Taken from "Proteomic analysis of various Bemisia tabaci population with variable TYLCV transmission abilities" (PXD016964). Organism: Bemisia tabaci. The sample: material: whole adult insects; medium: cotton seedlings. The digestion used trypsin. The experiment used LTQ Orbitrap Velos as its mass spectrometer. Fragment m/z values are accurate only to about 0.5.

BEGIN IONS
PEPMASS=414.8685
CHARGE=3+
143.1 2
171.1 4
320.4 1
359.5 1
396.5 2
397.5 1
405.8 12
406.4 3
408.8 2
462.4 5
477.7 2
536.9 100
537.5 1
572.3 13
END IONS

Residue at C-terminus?
It is arginine (R).

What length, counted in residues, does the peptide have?
Its length is 11 residues.

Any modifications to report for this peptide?
Yes. Mods: methylthio (MMTS) blocking on C3.

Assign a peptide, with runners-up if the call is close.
{"VAC(mmts)IGAWHPSR": "very strong"}

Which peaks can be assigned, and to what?
405.8: y7(2+), 462.4: y8(2+), 536.9: y9(2+), 572.3: y10(2+), 171.1: b2